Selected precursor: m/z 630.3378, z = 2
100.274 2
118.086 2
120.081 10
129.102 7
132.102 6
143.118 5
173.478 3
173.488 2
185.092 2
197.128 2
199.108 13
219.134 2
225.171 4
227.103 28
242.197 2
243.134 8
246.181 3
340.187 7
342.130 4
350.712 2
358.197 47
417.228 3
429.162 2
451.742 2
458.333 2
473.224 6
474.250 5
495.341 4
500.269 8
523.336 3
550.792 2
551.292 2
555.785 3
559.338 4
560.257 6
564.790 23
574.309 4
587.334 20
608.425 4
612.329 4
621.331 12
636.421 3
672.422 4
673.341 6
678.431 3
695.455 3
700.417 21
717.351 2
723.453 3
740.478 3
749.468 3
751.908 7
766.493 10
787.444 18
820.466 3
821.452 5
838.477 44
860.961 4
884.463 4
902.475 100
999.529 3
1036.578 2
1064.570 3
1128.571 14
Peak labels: 132.102: y_1 | 199.108: int. PE-28 | 227.103: int. PE | 242.197: a_2 | 243.134: y_2-18 | 340.187: y_3-18 | 342.130: int. DPE | 350.712: b_6^2 | 358.197: y_3 | 417.228: b_3 | 429.162: int. SDPE | 451.742: b_8^2 | 473.224: y_4 | 474.250: b_4 | 500.269: b_9^2 | 523.336: b_5-64 | 555.785: b_10-18^2 | 559.338: a_5 | 560.257: y_5 | 564.790: b_10^2 | 587.334: b_5 | 621.331: precursor-18^2 | 636.421: b_6-64 | 672.422: a_6 | 673.341: y_6 | 700.417: b_6 | 723.453: b_7-64 | 787.444: b_7 | 838.477: b_8-64 | 884.463: b_8-18 | 902.475: b_8 | 999.529: b_9 | 1064.570: b_10-64 | 1128.571: b_10
Likeliest peptide: RLM(+15.99)GLLSDPEL
P(correct): 99%
Chemical formula: C54H94N14O18S | Calculated mass: 1258.6591 Da | Precursor error: +1.5 ppm | Backbone bonds with an ion: 8 of 10 | Organism: Homo sapiens | Stretches of unproven order: R1-M3

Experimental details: Species sampled: Homo sapiens. The peptides went into the measurement without being digested by a protease. Instrument = Orbitrap Fusion; fragmentation = HCD.